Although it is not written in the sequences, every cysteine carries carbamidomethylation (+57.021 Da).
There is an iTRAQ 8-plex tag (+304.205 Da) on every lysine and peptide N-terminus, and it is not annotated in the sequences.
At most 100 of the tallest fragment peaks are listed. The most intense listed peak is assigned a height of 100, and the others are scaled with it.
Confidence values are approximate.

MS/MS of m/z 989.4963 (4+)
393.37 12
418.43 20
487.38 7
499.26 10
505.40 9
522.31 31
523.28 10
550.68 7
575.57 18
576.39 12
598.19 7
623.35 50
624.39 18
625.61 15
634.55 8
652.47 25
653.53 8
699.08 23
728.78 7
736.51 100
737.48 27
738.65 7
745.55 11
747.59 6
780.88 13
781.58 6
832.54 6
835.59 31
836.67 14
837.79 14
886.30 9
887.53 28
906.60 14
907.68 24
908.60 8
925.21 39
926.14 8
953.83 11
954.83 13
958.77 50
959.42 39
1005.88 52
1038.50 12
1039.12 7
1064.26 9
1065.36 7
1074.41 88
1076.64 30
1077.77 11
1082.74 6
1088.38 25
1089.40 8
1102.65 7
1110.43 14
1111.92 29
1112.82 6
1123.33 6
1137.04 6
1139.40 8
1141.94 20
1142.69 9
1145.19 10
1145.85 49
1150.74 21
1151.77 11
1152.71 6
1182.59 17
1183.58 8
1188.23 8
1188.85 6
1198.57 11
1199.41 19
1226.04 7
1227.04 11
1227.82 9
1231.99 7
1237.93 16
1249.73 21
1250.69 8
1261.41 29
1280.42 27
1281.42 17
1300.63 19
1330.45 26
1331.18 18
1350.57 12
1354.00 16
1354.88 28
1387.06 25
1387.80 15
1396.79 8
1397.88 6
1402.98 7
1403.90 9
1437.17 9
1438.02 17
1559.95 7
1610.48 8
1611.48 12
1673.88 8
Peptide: no reliable match
Precursor neutral mass: 3953.956 Da

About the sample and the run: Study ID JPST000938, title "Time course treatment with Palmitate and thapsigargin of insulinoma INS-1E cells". The sample was sourced from Rattus rattus. Conditions of this sample: material: INS-1E insulinoma cells; strain: INS-1E. Digestion was done with trypsin. Spectra were recorded on LTQ Orbitrap Velos using CID fragmentation. Low-resolution MS/MS; allow 0.5 m/z on fragment masses.